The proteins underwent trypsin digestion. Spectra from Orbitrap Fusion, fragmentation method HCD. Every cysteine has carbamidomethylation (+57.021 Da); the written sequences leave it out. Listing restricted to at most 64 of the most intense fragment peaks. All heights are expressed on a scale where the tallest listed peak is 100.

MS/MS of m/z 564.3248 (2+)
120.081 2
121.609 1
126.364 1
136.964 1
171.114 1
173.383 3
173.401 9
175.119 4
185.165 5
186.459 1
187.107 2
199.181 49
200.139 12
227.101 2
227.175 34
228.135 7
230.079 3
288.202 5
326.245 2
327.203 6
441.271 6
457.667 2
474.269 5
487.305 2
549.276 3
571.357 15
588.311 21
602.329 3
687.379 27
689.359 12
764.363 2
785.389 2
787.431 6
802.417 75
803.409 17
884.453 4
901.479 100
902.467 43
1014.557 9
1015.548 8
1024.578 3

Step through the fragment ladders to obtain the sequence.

The neutral mass is 1126.635 Da for the 2+ precursor at m/z 564.3248.

Beginning at water plus a proton (19.018), read the y ions from the C-terminus:
y1 175.119: +156.101 = R
y2 288.202: +113.083 = L/I
y ion 474.269: +186.067 = possibly W, or A + D, or E + G
y ion 588.311: +114.042 = N
y ion 687.379: +99.068 = V
y ion 901.479: +214.100 = possibly D + V
y ion 1014.557: +113.078 = L/I
Intact peptide (MH+) less the final y ion: 113.09 = L/I

The b-ion series, read from the N-terminus, with a start of 1.007 (one proton):
b2 227.175: +226.168 = perhaps L/I + L/I
b3 326.245: +99.070 = V
b4 441.271: +115.026 = D

Together the steps give LLVDVN(186.067 Da)LR, with each open stretch written as its mass. Any L could be I.

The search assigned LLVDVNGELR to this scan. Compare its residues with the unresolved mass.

186.067 = GE (calculated 186.064)
The whole peptide comes to 1126.635 Da, against 1126.635 measured.

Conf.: 99%
Ion assignments:
y1 175.119
y2 288.202
y4 474.269
y5 588.311
y6 687.379
y8 901.479
y9 1014.557
b2 227.175
b3 326.245
b4 441.271
y7-NH3 785.389
y8-NH3 884.453
a2 199.181